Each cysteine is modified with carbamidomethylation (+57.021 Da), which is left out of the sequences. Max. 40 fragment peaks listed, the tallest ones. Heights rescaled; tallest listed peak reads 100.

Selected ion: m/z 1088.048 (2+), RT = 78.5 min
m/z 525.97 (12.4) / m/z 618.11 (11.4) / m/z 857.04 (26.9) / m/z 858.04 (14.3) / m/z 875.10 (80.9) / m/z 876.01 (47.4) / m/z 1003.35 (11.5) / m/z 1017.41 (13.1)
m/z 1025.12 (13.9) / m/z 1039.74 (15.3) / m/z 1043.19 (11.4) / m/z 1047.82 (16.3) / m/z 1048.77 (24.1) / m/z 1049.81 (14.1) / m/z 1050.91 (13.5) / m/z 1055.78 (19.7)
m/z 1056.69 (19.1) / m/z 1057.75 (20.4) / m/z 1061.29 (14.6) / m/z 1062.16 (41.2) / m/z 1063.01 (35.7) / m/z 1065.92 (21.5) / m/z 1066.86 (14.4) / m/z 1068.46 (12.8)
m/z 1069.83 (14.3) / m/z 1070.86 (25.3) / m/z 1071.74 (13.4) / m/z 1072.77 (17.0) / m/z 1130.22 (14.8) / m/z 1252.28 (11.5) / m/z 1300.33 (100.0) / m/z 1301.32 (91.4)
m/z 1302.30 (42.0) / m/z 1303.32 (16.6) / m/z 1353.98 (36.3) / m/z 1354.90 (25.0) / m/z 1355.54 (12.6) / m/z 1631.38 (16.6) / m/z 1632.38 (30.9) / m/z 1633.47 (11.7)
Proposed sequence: GLGGSGDPAYPGGPLFNPLGFGK (0.60)
Neutral mass: 2174.081 Da
Fragment annotation: 618.11 (y(6)); 1300.33 (y(13)); 1631.38 (y(16) +PAY); 875.10 (b(10)); 525.97 (b(7)-18); 857.04 (b(10)-18); 858.04 (b(10)-18 13C); 876.01 (b(10) 13C); 1301.32 (y(13) 13C)

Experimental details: Enzyme used for proteolysis: trypsin. For these spectra the fragmentation method was CID. Low-resolution MS/MS; allow 0.5 m/z on fragment masses.